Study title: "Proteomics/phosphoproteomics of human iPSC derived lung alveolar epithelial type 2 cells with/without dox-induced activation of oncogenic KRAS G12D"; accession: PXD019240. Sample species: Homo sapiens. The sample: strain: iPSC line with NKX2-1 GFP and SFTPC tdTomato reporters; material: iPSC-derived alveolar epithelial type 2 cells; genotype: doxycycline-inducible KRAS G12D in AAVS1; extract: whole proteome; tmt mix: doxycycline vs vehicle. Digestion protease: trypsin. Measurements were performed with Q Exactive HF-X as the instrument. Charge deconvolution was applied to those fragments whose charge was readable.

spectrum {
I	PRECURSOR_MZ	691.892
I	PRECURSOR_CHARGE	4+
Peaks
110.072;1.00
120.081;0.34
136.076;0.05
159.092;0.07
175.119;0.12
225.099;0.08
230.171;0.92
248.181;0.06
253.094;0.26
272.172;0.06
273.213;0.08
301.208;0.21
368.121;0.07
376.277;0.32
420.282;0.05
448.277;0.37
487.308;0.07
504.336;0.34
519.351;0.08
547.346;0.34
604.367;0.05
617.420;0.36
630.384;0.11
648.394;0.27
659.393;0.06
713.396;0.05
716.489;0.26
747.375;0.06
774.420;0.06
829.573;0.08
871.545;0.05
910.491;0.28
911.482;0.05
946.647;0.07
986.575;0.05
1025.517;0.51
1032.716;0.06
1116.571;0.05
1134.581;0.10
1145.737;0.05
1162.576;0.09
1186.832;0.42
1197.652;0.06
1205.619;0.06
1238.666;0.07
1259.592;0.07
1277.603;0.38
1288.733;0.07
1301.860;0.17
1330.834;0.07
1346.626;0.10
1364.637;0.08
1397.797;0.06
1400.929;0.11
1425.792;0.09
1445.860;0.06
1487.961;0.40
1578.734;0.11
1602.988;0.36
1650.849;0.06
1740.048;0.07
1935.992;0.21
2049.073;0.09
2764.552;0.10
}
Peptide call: [TMT6plex]-AFVTFDDHDSVDK[TMT6plex]IVIQK[TMT6plex] [0.99]
Modified residues: a TMT 6/10/11-plex tag on the N-terminus, a TMT 6/10/11-plex tag on K13 and a TMT 6/10/11-plex tag on K18
Elemental formula: C118[13C]12H205N26[15N]3O36
Share of listed intensity explained: 86%
Cleavages seen: 16 of 17
Residues whose order the peaks leave open: F5-D6
Matched peaks: y1 at 376.28; y2 at 504.34; y3 at 617.42; y4 at 716.49; y5 at 829.57; y6 at 1186.83; y7 at 1301.86; y8 at 1400.93; y9 at 1487.96; y10 at 1602.99; y11 at 1740.05; b1 at 301.21; b2 at 448.28; b3 at 547.35; b4 at 648.39; b6 at 910.49; b7 at 1025.52; b8 at 1162.58; b9 at 1277.60; b10 at 1364.64; b12 at 1578.73; b13 at 1935.99; b14 at 2049.07; y2-NH3 at 487.31; b4-H2O at 630.38; b9-H2O at 1259.59; b10-H2O at 1346.63; a1 at 273.21; a2 at 420.28; a3 at 519.35; a8 at 1134.58; p at 2764.55; int(DH-CO) at 225.10; int(DH) at 253.09; int(DDH) at 368.12; int(SVDK[TMT6plex]) at 659.39; H immonium at 110.07; F immonium at 120.08; whole tag at 230.17